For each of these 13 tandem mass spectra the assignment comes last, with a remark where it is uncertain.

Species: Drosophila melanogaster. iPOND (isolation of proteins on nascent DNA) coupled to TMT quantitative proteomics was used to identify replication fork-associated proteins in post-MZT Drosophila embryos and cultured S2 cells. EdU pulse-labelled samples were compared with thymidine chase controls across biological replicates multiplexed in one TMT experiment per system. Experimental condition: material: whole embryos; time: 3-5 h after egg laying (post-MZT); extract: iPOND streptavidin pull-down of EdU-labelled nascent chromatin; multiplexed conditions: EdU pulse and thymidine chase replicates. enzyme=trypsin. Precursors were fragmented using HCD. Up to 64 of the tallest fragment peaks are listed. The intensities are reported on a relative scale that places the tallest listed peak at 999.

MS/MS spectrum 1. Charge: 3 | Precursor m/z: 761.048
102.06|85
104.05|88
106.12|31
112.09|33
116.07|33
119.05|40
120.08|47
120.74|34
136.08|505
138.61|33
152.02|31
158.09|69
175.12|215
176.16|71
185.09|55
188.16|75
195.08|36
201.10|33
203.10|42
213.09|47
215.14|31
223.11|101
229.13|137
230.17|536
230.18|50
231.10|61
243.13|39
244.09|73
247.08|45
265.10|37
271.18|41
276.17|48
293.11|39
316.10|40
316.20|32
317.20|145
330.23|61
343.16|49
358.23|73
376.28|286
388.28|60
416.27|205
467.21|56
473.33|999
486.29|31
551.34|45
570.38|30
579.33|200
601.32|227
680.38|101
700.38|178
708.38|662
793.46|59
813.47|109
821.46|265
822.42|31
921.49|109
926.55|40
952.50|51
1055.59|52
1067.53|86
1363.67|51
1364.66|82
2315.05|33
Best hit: [TMT6plex]-SVYEIM[Oxidation]DSYETEDPK[TMT6plex] selected as M+1, probable; or [TMT6plex]-SVYEIMDSYETEDP[Oxidation]K[TMT6plex] selected as M+1, unlikely
Too few site-determining ions to place the modification firmly.
Monoisotopic mass: 2279.0921 Da | Neutral mass: 2280.122 Da (M+1 peak)
Interpreted peaks, taking the likeliest candidate: 376.28: y1 +K[TMT6plex]; 473.33: y2 +P; 317.20: b1 +[TMT6plex]-S; 416.27: b2 +V; 579.33: b3 +Y; 708.38: b4 +E; 821.46: b5 +I; 388.28: a2; 551.34: a3; 680.38: a4; 793.46: a5; 185.09: int(DP-CO); 203.10: int(ET-CO); 213.09: int(DP); 215.14: int(EI-CO); 231.10: int(ET); 243.13: int(EI); 293.11: int(YE); 102.06: imm. E; 104.05: imm. M; 136.08: imm. Y; 230.17: intact tag

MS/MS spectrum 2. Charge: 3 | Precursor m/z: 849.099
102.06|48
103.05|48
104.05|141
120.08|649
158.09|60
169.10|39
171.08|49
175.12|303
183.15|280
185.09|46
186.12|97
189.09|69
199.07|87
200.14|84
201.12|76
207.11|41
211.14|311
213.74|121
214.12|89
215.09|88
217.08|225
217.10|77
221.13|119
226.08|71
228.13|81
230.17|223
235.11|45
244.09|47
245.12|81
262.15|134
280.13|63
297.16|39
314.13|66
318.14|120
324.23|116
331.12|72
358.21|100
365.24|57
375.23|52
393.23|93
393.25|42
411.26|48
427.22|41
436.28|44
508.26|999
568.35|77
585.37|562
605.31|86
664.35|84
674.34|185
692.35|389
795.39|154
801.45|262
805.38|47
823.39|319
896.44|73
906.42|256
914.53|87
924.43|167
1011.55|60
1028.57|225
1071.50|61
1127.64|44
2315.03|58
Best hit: [TMT6plex]-YDPSM[Oxidation]TFSENVNLSEPILSR selected as M+1, probable
Monoisotopic mass: 2543.2417 Da | Neutral mass: 2544.275 Da (M+1 peak)
Interpreted peaks: 175.12: y1 +R; 262.15: y2 +S; 375.23: y3 +L; 585.37: y5 +PI; 801.45: y7 +SE; 914.53: y8 +L; 1028.57: y9 +N; 1127.64: y10 +V; 393.23: b1 +[TMT6plex]-Y; 508.26: b2 +D; 605.31: b3 +P; 692.35: b4 +S; 158.09: y1-NH3; 245.12: y2-NH3; 358.21: y3-NH3; 568.35: y5-NH3; 1011.55: y9-NH3; 674.34: b4-H2O; 365.24: a1; 664.35: a4; 183.15: int(PI-CO); 185.09: int(PS); 186.12: int(NV-CO); 189.09: int(SE-CO); 199.07: int(SE-H2O); 200.14: int(NL-CO); 201.12: int(LS); 207.11: int(FS-CO); 211.14: int(PI); 214.12: int(NV); 217.08: int(SE); 217.10: int(FS-H2O); 226.08: int(EN-H2O); 228.13: int(NL); 235.11: int(FS); 244.09: int(EN); 314.13: int(SEP); 324.23: int(PIL); 331.12: int(SEN); 411.26: int(PILS); 427.22: int(LSEP); 102.06: imm. E; 104.05: imm. M; 120.08: imm. F; 230.17: intact tag

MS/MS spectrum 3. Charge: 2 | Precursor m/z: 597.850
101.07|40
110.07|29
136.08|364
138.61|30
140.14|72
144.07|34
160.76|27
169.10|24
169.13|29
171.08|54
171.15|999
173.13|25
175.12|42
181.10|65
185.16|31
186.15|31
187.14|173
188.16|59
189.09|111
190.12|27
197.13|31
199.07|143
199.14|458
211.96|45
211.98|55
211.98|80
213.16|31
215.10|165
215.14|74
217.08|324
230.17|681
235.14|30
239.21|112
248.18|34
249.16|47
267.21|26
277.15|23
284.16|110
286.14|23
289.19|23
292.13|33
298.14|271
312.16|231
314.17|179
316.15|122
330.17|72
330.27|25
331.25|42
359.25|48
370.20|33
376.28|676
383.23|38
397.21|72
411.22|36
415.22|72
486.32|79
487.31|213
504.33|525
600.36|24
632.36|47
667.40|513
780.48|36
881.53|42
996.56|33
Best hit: VVDTLYQK[TMT6plex], confident
Monoisotopic mass: 1193.6859 Da | Neutral mass: 1193.685 Da
Interpreted peaks: 376.28: y1 +K[TMT6plex]; 504.33: y2 +Q; 667.40: y3 +Y; 780.48: y4 +L; 881.53: y5 +T; 996.56: y6 +D; 199.14: b2 +VV; 314.17: b3 +D; 415.22: b4 +T; 359.25: y1-NH3; 486.32: y2-H2O; 487.31: y2-NH3; 397.21: b4-H2O; 171.15: a2; 187.14: int(TL-CO); 189.09: int(DT-CO); 197.13: int(TL-H2O); 199.07: int(DT-H2O); 215.10: int(VD); 215.14: int(TL); 217.08: int(DT); 249.16: int(LY-CO); 277.15: int(LY); 292.13: int(YQ); 298.14: int(VDT-H2O); 312.16: int(DTL-H2O); 316.15: int(VDT); 330.17: int(DTL); 101.07: imm. Q; 136.08: imm. Y; 230.17: intact tag

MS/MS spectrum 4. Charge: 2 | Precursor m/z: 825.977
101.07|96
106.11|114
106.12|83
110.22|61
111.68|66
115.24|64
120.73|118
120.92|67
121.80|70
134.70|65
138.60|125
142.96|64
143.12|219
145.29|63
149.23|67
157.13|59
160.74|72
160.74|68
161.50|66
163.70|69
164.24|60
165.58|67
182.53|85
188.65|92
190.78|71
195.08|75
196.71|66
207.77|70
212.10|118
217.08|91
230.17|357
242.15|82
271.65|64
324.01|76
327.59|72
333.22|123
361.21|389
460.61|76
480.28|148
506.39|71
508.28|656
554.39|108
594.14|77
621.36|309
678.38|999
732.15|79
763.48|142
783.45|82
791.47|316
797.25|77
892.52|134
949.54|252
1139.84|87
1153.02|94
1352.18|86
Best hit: [TMT6plex]-MFLGLTGLQTDIL, probable
Monoisotopic mass: 1649.9265 Da | Neutral mass: 1649.939 Da
Interpreted peaks: 361.21: b1 +[TMT6plex]-M; 508.28: b2 +F; 621.36: b3 +L; 678.38: b4 +G; 791.47: b5 +L; 892.52: b6 +T; 949.54: b7 +G; 333.22: a1; 480.28: a2; 763.48: a5; 217.08: int(TD); 242.15: int(LQ); 101.07: imm. Q; 230.17: intact tag

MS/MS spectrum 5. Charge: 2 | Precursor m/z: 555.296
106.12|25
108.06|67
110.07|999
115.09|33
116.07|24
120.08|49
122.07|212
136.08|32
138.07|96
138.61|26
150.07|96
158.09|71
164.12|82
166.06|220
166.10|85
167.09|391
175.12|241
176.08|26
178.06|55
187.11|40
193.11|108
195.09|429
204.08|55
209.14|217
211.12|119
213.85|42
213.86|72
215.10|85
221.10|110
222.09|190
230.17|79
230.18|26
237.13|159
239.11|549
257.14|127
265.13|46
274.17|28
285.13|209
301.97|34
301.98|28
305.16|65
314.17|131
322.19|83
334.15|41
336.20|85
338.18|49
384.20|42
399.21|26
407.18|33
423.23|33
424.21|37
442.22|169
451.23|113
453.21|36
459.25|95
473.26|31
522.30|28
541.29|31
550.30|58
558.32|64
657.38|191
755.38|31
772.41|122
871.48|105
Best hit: THVDVVHFR, confident
Monoisotopic mass: 1108.5778 Da | Neutral mass: 1108.577 Da
Interpreted peaks: 175.12: y1 +R; 322.19: y2 +F; 459.25: y3 +H; 558.32: y4 +V; 657.38: y5 +V; 772.41: y6 +D; 871.48: y7 +V; 239.11: b2 +TH; 338.18: b3 +V; 453.21: b4 +D; 158.09: y1-NH3; 305.16: y2-NH3; 442.22: y3-NH3; 541.29: y4-NH3; 755.38: y6-NH3; 221.10: b2-H2O; 211.12: a2; 187.11: int(VD-CO); 209.14: int(HV-CO); 215.10: int(VD); 237.13: int(HV); 257.14: int(HF-CO); 285.13: int(HF); 314.17: int(VDV); 336.20: int(VVH); 384.20: int(VHF); 451.23: int(HVDV); 110.07: imm. H; 120.08: imm. F

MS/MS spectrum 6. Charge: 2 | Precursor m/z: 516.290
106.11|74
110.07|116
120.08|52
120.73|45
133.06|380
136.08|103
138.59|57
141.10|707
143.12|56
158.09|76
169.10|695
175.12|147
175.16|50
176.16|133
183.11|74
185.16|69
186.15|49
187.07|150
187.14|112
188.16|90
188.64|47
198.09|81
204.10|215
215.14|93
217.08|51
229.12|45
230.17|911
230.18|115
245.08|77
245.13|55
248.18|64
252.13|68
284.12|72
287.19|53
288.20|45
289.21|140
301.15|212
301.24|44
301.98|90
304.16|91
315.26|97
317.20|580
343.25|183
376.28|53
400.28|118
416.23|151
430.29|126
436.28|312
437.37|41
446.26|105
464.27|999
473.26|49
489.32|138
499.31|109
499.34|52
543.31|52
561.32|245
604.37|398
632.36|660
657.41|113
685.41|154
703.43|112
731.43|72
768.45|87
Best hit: [TMT6plex]-SFPAVPAN, confident
Monoisotopic mass: 1030.5650 Da | Neutral mass: 1030.565 Da
Interpreted peaks: 133.06: y1 +N; 204.10: y2 +A; 301.15: y3 +P; 317.20: b1 +[TMT6plex]-S; 464.27: b2 +F; 561.32: b3 +P; 632.36: b4 +A; 731.43: b5 +V; 187.07: y2-NH3; 284.12: y3-NH3; 446.26: b2-H2O; 543.31: b3-H2O; 289.21: a1; 436.28: a2; 604.37: a4; 703.43: a5; 120.08: imm. F; 230.17: intact tag

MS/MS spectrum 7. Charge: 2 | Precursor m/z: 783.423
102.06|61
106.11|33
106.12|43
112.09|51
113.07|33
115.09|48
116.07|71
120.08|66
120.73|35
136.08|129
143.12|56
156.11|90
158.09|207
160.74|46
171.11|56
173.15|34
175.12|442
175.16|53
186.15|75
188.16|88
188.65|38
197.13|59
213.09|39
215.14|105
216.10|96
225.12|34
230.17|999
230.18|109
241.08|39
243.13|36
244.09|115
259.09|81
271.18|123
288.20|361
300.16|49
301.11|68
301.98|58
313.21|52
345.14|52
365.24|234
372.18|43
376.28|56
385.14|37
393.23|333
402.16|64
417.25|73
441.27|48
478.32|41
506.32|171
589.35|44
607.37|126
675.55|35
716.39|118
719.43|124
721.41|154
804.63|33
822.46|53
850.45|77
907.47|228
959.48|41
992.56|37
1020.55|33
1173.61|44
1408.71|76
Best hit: [TMT6plex]-YLTNEGIEELR, confident
Monoisotopic mass: 1564.8300 Da | Neutral mass: 1564.831 Da
Interpreted peaks: 175.12: y1 +R; 288.20: y2 +L; 417.25: y3 +E; 716.39: y6 +GIE; 959.48: y8 +NE; 1173.61: y10 +LT; 393.23: b1 +[TMT6plex]-Y; 506.32: b2 +L; 607.37: b3 +T; 721.41: b4 +N; 850.45: b5 +E; 907.47: b6 +G; 1020.55: b7 +I; 158.09: y1-NH3; 271.18: y2-NH3; 589.35: b3-H2O; 365.24: a1; 478.32: a2; 822.46: a5; 992.56: a7; 143.12: int(GI-CO); 171.11: int(GI); 197.13: int(LT-H2O); 215.14: int(LT); 216.10: int(TN); 225.12: int(IE-H2O); 241.08: int(EE-H2O); 243.13: int(IE); 244.09: int(NE); 259.09: int(EE); 300.16: int(EGI); 301.11: int(NEG); 345.14: int(TNE); 372.18: int(IEE); 402.16: int(TNEG); 102.06: imm. E; 112.09: imm. R-NH3; 136.08: imm. Y; 230.17: intact tag

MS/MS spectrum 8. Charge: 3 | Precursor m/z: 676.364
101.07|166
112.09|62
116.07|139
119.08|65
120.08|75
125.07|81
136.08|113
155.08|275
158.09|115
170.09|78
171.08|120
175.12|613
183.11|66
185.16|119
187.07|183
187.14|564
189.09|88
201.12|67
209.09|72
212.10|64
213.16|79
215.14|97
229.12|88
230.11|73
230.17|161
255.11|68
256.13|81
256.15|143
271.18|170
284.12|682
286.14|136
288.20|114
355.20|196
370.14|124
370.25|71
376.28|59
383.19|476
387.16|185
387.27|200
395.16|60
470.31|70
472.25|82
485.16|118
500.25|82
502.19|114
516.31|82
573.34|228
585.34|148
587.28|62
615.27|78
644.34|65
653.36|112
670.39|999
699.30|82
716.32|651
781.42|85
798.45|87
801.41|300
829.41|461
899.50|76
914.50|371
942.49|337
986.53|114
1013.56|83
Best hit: TLDDRDLIVSTQPGEVIR, confident
Monoisotopic mass: 2026.0695 Da | Neutral mass: 2026.070 Da
Interpreted peaks: 175.12: y1 +R; 288.20: y2 +I; 387.27: y3 +V; 516.31: y4 +E; 573.34: y5 +G; 670.39: y6 +P; 798.45: y7 +Q; 899.50: y8 +T; 986.53: y9 +S; 215.14: b2 +TL; 716.32: b6; 829.41: b7 +L; 942.49: b8 +I; 158.09: y1-NH3; 271.18: y2-NH3; 370.25: y3-NH3; 653.36: y6-NH3; 781.42: y7-NH3; 699.30: b6-NH3; 187.14: a2; 801.41: a7; 914.50: a8; 155.08: int(PG); 171.08: int(ST-H2O); 185.16: int(IV-CO); 187.07: int(GE); 189.09: int(ST); 201.12: int(LD-CO); 212.10: int(TQ-H2O); 213.16: int(IV); 229.12: int(LD); 230.11: int(TQ); 284.12: int(PGE); 286.14: int(GEV); 383.19: int(PGEV); 387.16: int(DDR); 500.25: int(LDDR); 502.19: int(DDRD); 101.07: imm. Q; 112.09: imm. R-NH3

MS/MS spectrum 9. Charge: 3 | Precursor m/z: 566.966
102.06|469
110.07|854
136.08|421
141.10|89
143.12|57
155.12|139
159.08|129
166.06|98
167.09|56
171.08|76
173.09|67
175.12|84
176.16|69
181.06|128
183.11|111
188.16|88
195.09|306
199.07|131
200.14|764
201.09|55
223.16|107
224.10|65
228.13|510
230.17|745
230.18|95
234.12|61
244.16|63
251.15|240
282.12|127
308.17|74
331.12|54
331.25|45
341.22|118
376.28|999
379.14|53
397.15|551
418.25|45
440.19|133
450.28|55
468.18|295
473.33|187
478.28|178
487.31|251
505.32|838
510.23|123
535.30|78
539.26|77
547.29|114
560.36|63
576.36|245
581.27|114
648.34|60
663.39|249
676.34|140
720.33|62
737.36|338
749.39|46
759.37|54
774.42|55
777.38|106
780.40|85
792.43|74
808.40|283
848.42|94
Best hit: NIIHGSDAVESAEK[TMT6plex], confident
Monoisotopic mass: 1697.8787 Da | Neutral mass: 1697.876 Da
Interpreted peaks: 376.28: y1 +K[TMT6plex]; 505.32: y2 +E; 576.36: y3 +A; 663.39: y4 +S; 792.43: y5 +E; 228.13: b2 +NI; 341.22: b3 +I; 478.28: b4 +H; 535.30: b5 +G; 737.36: b7 +SD; 808.40: b8 +A; 487.31: y2-H2O; 244.16: y2-H2O²⁺; 774.42: y5-H2O; 720.33: b7-NH3; 200.14: a2; 450.28: a4; 780.40: a8; 159.08: int(SA); 167.09: int(HG-CO); 173.09: int(AE-CO); 195.09: int(HG); 201.09: int(AE); 223.16: int(IH-CO); 251.15: int(IH); 282.12: int(HGS); 308.17: int(IHG); 331.12: int(GSDA); 397.15: int(HGSD); 102.06: imm. E; 110.07: imm. H; 230.17: intact tag

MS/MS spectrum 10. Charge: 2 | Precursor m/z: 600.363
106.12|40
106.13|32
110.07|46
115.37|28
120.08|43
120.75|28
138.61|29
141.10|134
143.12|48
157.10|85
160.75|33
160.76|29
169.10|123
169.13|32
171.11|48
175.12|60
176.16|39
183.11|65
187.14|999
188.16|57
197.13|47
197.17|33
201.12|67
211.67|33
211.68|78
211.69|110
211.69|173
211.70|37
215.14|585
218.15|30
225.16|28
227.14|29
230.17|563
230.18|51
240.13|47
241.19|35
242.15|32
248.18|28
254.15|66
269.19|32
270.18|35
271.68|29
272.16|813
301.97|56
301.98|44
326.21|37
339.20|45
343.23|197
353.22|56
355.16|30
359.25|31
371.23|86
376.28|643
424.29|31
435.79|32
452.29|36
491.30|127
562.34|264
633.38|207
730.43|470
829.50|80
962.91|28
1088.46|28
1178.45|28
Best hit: TLGVVPAADK[TMT6plex], confident
Monoisotopic mass: 1198.7124 Da | Neutral mass: 1198.711 Da
Interpreted peaks: 376.28: y1 +K[TMT6plex]; 491.30: y2 +D; 562.34: y3 +A; 633.38: y4 +A; 730.43: y5 +P; 829.50: y6 +V; 215.14: b2 +TL; 272.16: b3 +G; 371.23: b4 +V; 359.25: y1-NH3; 197.13: b2-H2O; 254.15: b3-H2O; 353.22: b4-H2O; 452.29: b5-H2O; 187.14: a2; 343.23: a4; 141.10: int(PA-CO); 143.12: int(LG-CO); 157.10: int(GV); 169.10: int(PA); 171.11: int(LG); 240.13: int(PAA); 270.18: int(LGV); 339.20: int(VPAA); 355.16: int(PAAD); 230.17: intact tag

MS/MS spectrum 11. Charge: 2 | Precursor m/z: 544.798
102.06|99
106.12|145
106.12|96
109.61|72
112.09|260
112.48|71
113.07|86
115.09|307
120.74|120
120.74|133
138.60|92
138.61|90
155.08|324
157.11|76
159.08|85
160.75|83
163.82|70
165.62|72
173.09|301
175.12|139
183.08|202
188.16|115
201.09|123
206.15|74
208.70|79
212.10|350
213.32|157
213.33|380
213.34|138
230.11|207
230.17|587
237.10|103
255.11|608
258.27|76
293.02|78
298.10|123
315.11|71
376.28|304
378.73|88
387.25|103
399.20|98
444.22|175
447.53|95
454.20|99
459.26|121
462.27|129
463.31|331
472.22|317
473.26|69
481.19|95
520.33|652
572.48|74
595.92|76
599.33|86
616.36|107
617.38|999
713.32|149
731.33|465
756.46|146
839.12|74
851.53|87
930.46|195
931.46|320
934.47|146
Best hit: EADRPGSK[TMT6plex], confident
Monoisotopic mass: 1087.5825 Da | Neutral mass: 1087.581 Da
Interpreted peaks: 376.28: y1 +K[TMT6plex]; 463.31: y2 +S; 520.33: y3 +G; 617.38: y4 +P; 387.25: y5²⁺ +R; 201.09: b2 +EA; 472.22: b4 +DR; 713.32: b7 +PGS; 756.46: y5-NH3; 378.73: y5-NH3²⁺; 183.08: b2-H2O; 298.10: b3-H2O; 454.20: b4-H2O; 102.06: a1; 173.09: a2; 444.22: a4; 112.09: imm. R-NH3; 230.17: intact tag

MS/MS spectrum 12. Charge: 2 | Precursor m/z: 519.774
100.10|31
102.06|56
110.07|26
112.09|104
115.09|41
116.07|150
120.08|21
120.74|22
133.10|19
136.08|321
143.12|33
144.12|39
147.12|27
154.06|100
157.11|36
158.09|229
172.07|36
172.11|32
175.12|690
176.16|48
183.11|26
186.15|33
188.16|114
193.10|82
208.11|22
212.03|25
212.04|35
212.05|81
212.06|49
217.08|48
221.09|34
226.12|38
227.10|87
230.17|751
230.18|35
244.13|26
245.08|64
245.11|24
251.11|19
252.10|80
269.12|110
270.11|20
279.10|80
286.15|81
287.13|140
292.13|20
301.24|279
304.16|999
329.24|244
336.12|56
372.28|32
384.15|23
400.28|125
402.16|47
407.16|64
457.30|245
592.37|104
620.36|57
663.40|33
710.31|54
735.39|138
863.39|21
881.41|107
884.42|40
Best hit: [TMT6plex]-VAGYDER, confident
Monoisotopic mass: 1037.5345 Da | Neutral mass: 1037.533 Da
Interpreted peaks: 175.12: y1 +R; 304.16: y2 +E; 710.31: y6; 329.24: b1 +[TMT6plex]-V; 400.28: b2 +A; 457.30: b3 +G; 620.36: b4 +Y; 735.39: b5 +D; 157.11: y1-H2O; 158.09: y1-NH3; 286.15: y2-H2O; 287.13: y2-NH3; 402.16: y3-NH3; 301.24: a1; 372.28: a2; 592.37: a4; 193.10: int(GY-CO); 217.08: int(DE-CO); 221.09: int(GY); 245.08: int(DE); 279.10: int(YD); 292.13: int(AGY); 336.12: int(GYD); 407.16: int(AGYD); 102.06: imm. E; 112.09: imm. R-NH3; 136.08: imm. Y; 230.17: intact tag

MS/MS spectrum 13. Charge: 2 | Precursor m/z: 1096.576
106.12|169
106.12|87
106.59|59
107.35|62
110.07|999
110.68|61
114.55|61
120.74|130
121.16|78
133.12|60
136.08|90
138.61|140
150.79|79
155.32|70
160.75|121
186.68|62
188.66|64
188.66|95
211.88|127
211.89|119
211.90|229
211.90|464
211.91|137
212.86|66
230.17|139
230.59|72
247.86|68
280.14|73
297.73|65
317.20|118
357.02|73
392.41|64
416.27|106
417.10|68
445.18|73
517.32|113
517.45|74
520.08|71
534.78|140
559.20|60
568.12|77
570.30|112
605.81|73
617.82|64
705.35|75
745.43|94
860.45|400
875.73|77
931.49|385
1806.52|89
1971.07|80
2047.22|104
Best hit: [TMT6plex]-SVTIDDAHAAIELVQFAY, likely
Neutral mass: 2191.137 Da
Interpreted peaks: 317.20: b1 +[TMT6plex]-S; 416.27: b2 +V; 517.32: b3 +T; 745.43: b5 +ID; 860.45: b6 +D; 931.49: b7 +A; 570.30: b9²⁺ +HA; 605.81: b10²⁺ +A; 280.14: int(AHA); 110.07: imm. H; 136.08: imm. Y; 230.17: intact tag